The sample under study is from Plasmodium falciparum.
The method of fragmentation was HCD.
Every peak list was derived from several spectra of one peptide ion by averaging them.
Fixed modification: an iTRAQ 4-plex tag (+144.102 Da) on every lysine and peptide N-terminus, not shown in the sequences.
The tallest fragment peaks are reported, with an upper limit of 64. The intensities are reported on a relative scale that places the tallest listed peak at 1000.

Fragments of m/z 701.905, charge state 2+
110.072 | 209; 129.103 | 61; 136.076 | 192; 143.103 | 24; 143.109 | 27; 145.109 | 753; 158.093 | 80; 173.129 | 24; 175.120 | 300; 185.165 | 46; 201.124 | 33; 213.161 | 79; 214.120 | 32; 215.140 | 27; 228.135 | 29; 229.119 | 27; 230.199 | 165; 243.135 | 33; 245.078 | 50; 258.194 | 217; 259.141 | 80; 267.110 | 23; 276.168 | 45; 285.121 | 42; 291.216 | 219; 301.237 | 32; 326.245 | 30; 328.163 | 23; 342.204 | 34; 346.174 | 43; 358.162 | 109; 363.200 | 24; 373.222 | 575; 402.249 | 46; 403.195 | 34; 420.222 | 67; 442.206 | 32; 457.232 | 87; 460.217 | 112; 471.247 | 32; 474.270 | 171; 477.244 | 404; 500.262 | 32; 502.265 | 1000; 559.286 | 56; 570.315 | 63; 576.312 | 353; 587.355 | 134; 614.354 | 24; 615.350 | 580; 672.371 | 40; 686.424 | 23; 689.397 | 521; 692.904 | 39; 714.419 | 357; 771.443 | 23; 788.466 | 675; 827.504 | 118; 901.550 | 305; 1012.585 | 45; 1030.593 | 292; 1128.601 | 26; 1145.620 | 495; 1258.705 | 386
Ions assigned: 145.109 (whole tag) | 158.093 (y1-NH3) | 175.120 (y1) | 185.165 (internal IV-CO) | 213.161 (internal IV) | 214.120 (internal VGG) | 215.140 (internal EI-CO) | 230.199 (a1) | 243.135 (internal EI) | 245.078 (internal DE) | 258.194 (b1) | 259.141 (y2-NH3) | 276.168 (y2) | 326.245 (internal IVL) | 342.204 (internal EIV) | 346.174 (y3-NH3) | 358.162 (internal DEI) | 363.200 (y3) | 373.222 (b2) | 403.195 (y4-NH3) | 420.222 (y4) | 457.232 (internal DEIV) | 460.217 (y5-NH3) | 474.270 (a3) | 477.244 (y5) | 502.265 (b3) | 559.286 (y6-NH3) | 576.312 (y6) | 587.355 (a4) | 615.350 (b4) | 672.371 (y7-NH3) | 686.424 (a5) | 689.397 (y7) | 692.904 (parent-H2O^2) | 714.419 (b5) | 771.443 (y8-NH3) | 788.466 (y8) | 827.504 (b6) | 901.550 (y9) | 1012.585 (y10-H2O) | 1030.593 (y10) | 1128.601 (y11-NH3) | 1145.620 (y11)
Peptide candidates:
#1 IDEIVLVGGSTR (99%)
PTMs: only the fixed ones
Chemical formula: C58[13C]3H107N16[15N]O20
Matched intensity: 85%
Cleavages seen: 11 of 11